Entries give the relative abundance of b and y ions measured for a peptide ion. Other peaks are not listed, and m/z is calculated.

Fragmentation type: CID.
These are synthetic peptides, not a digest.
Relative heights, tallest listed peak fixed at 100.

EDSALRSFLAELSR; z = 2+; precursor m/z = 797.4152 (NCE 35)
245.08 : 1 <b2>
262.15 : 1 <y2>
332.11 : 1 <b3>
375.24 : 4 <y3>
380.19 : 1 <b7(2+)>
403.15 : 1 <b4>
418.24 : 1 <y7(2+)>
504.28 : 1 <y4>
510.26 : 1 <b9(2+)>
516.23 : 1 <b5>
539.80 : 1 <y9(2+)>
545.78 : 1 <b10(2+)>
575.31 : 2 <y5>
596.35 : 1 <y10(2+)>
610.30 : 1 <b11(2+)>
631.86 : 1 <y11(2+)>
666.84 : 5 <b12(2+)>
672.33 : 2 <b6>
675.38 : 100 <y12(2+)>
688.40 : 2 <y6>
710.36 : 1 <b13(2+)>
732.89 : 14 <y13(2+)>
759.36 : 1 <b7>
835.47 : 2 <y7>
906.43 : 1 <b8>
922.50 : 7 <y8>
1019.52 : 2 <b9>
1078.60 : 1 <y9>
1090.55 : 2 <b10>
1191.68 : 1 <y10>
1219.60 : 7 <b11>
1262.72 : 1 <y11>
1332.68 : 2 <b12>
1349.75 : 1 <y12>
1419.71 : 2 <b13>

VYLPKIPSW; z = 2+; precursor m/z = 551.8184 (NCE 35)
205.10 : 2 <y1>
263.14 : 48 <b2>
292.13 : 1 <y2>
364.21 : 2 <y6(2+)>
376.22 : 44 <b3>
389.18 : 14 <y3>
406.26 : 1 <b7(2+)>
420.75 : 19 <y7(2+)>
449.77 : 1 <b8(2+)>
473.28 : 1 <b4>
502.27 : 1 <y4>
502.28 : 1 <y8(2+)>
601.37 : 1 <b5>
630.36 : 1 <y5>
714.45 : 14 <b6>
727.41 : 100 <y6>
811.51 : 1 <b7>
840.50 : 38 <y7>
898.54 : 6 <b8>
1003.56 : 1 <y8>

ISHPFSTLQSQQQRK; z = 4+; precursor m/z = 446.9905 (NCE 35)
147.11 : 1 <y1>
152.11 : 1 <y2(2+)>
169.59 : 1 <b3(2+)>
187.12 : 1 <y4(3+)>
201.12 : 1 <b2>
216.14 : 1 <y3(2+)>
218.12 : 1 <b4(2+)>
229.80 : 1 <y5(3+)>
280.17 : 1 <y4(2+)>
291.66 : 2 <b5(2+)>
301.50 : 1 <y7(3+)>
303.21 : 1 <y2>
335.17 : 2 <b6(2+)>
338.18 : 6 <b3>
339.19 : 3 <y8(3+)>
344.20 : 1 <y5(2+)>
372.88 : 1 <y9(3+)>
385.70 : 2 <b7(2+)>
387.71 : 6 <y6(2+)>
431.27 : 1 <y3>
435.24 : 3 <b4>
442.24 : 1 <b8(2+)>
451.74 : 1 <y7(2+)>
483.26 : 42 <y12(3+)>
506.27 : 1 <b9(2+)>
508.29 : 9 <y8(2+)>
528.95 : 5 <y13(3+)>
546.95 : 1 <b14(3+)>
549.78 : 1 <b10(2+)>
557.96 : 100 <y14(3+)>
559.33 : 7 <y4>
582.30 : 2 <b5>
602.33 : 16 <y10(2+)>
613.81 : 1 <b11(2+)>
669.34 : 1 <b6>
675.86 : 1 <y11(2+)>
687.39 : 1 <y5>
724.39 : 25 <y12(2+)>
741.87 : 1 <b13(2+)>
770.38 : 3 <b7>
774.42 : 1 <y6>
883.47 : 1 <b8>
902.48 : 1 <y7>

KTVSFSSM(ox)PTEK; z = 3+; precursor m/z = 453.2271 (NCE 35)
138.58 : 1 <y2(2+)>
147.11 : 2 <y1>
165.11 : 1 <b3(2+)>
189.11 : 1 <y3(2+)>
208.63 : 1 <b4(2+)>
230.15 : 1 <b2>
237.63 : 16 <y4(2+)>
276.16 : 3 <y2>
282.16 : 2 <b5(2+)>
311.15 : 11 <y5(2+)>
325.68 : 15 <b6(2+)>
329.22 : 5 <b3>
354.67 : 33 <y6(2+)>
369.20 : 6 <b7(2+)>
377.20 : 2 <y3>
398.18 : 49 <y7(2+)>
416.25 : 20 <b4>
442.71 : 46 <b8(2+)>
471.72 : 6 <y8(2+)>
474.26 : 100 <y4>
515.23 : 8 <y9(2+)>
541.76 : 2 <b10(2+)>
563.32 : 38 <b5>
606.28 : 10 <b11(2+)>
615.29 : 4 <y11(2+)>
621.29 : 20 <y5>
650.35 : 15 <b6>
708.32 : 27 <y6>
737.38 : 7 <b7>
795.36 : 10 <y7>
884.42 : 6 <b8>
942.42 : 1 <y8>
1029.46 : 1 <y9>

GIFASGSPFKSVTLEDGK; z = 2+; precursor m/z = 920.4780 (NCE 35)
318.18 : 8 <b3>
319.16 : 23 <y3>
389.22 : 6 <b4>
448.20 : 25 <y4>
476.25 : 5 <b5>
533.27 : 4 <b6>
540.28 : 1 <b11(2+)>
561.29 : 20 <y5>
562.30 : 7 <y10(2+)>
610.83 : 2 <y11(2+)>
620.30 : 7 <b7>
640.34 : 3 <b13(2+)>
654.35 : 5 <y12(2+)>
662.34 : 37 <y6>
682.86 : 5 <y13(2+)>
696.88 : 1 <b14(2+)>
717.36 : 6 <b8>
726.37 : 13 <y14(2+)>
761.40 : 32 <b15(2+)>
761.40 : 32 <y7>
761.89 : 32 <y15(2+)>
835.43 : 77 <y16(2+)>
847.43 : 5 <b17(2+)>
848.44 : 41 <y8>
864.43 : 13 <b9>
976.53 : 14 <y9>
992.52 : 4 <b10>
1079.55 : 8 <b11>
1123.60 : 7 <y10>
1178.62 : 22 <b12>
1220.65 : 100 <y11>
1279.67 : 13 <b13>
1307.68 : 20 <y12>
1364.71 : 30 <y13>
1392.75 : 18 <b14>
1451.74 : 25 <y14>
1521.79 : 21 <b15>
1522.77 : 30 <y15>
1636.82 : 38 <b16>
1669.84 : 1 <y16>
1693.84 : 4 <b17>

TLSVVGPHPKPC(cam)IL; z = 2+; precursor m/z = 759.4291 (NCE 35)
215.14 : 1 <b2>
245.19 : 1 <y2>
302.17 : 4 <b3>
396.22 : 1 <b8(2+)>
401.24 : 5 <b4>
405.22 : 2 <y3>
432.74 : 2 <y7(2+)>
481.27 : 5 <y8(2+)>
500.31 : 8 <b5>
502.27 : 59 <y4>
509.78 : 10 <y9(2+)>
557.32 : 4 <b11(2+)>
557.33 : 4 <b6>
559.31 : 18 <y10(2+)>
608.85 : 14 <y11(2+)>
630.36 : 6 <y5>
637.34 : 33 <b12(2+)>
652.36 : 57 <y12(2+)>
654.38 : 2 <b7>
693.88 : 62 <b13(2+)>
708.91 : 5 <y13(2+)>
727.42 : 71 <y6>
791.44 : 43 <b8>
864.48 : 9 <y7>
888.49 : 10 <b9>
961.53 : 45 <y8>
1016.59 : 97 <b10>
1018.55 : 100 <y9>
1113.64 : 1 <b11>
1117.62 : 35 <y10>
1216.69 : 5 <y11>
1273.67 : 3 <b12>
1303.72 : 11 <y12>
1386.76 : 1 <b13>

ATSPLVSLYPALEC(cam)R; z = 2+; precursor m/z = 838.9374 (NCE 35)
260.12 : 1 <b3>
335.15 : 4 <y2>
357.18 : 1 <b4>
454.72 : 1 <y7(2+)>
464.19 : 7 <y3>
470.26 : 2 <b5>
511.26 : 1 <y8(2+)>
569.33 : 16 <b6>
577.28 : 3 <y4>
604.31 : 1 <y10(2+)>
648.31 : 2 <y5>
656.36 : 4 <b7>
660.85 : 1 <y11(2+)>
709.38 : 58 <y12(2+)>
745.37 : 100 <y6>
752.90 : 17 <y13(2+)>
769.45 : 17 <b8>
803.42 : 2 <y14(2+)>
908.43 : 80 <y7>
932.51 : 27 <b9>
1021.51 : 19 <y8>
1029.56 : 1 <b10>
1100.60 : 2 <b11>
1108.55 : 79 <y9>
1207.61 : 14 <y10>
1213.68 : 4 <b12>
1320.70 : 1 <y11>
1342.73 : 2 <b13>
1417.75 : 2 <y12>
1502.76 : 1 <b14>
1504.78 : 1 <y13>

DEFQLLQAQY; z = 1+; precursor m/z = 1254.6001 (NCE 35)
392.15 : 2 <b3>
509.24 : 6 <y4>
520.20 : 4 <b4>
622.32 : 6 <y5>
633.29 : 12 <b5>
735.40 : 4 <y6>
746.37 : 40 <b6>
863.46 : 4 <y7>
874.43 : 40 <b7>
945.47 : 100 <b8>
1010.53 : 8 <y8>
1073.53 : 81 <b9>
1139.57 : 1 <y9>

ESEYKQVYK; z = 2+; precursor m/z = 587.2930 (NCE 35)
217.08 : 3 <b2>
310.18 : 41 <y2>
319.15 : 1 <b5(2+)>
333.20 : 1 <y5(2+)>
346.12 : 8 <b3>
409.24 : 15 <y3>
414.73 : 46 <y6(2+)>
479.26 : 17 <y7(2+)>
509.19 : 3 <b4>
514.24 : 2 <b8(2+)>
522.77 : 100 <y8(2+)>
537.30 : 32 <y4>
637.28 : 3 <b5>
665.40 : 37 <y5>
765.34 : 6 <b6>
828.46 : 59 <y6>
864.41 : 31 <b7>
957.50 : 18 <y7>
1027.47 : 31 <b8>
1044.54 : 2 <y8>

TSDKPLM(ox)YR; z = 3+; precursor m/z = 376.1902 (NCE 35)
175.12 : 1 <y1>
189.09 : 11 <b2>
216.61 : 1 <b4(2+)>
243.11 : 1 <y3(2+)>
265.13 : 1 <b5(2+)>
299.65 : 1 <y4(2+)>
304.11 : 1 <b3>
321.68 : 1 <b6(2+)>
338.18 : 3 <y2>
348.18 : 2 <y5(2+)>
395.19 : 1 <b7(2+)>
412.23 : 8 <y6(2+)>
432.21 : 1 <b4>
469.74 : 100 <y7(2+)>
476.73 : 1 <b8(2+)>
485.22 : 2 <y3>
513.26 : 40 <y8(2+)>
529.26 : 1 <b5>
598.30 : 1 <y4>
642.35 : 1 <b6>
695.35 : 7 <y5>
789.38 : 1 <b7>
823.45 : 1 <y6>
952.44 : 1 <b8>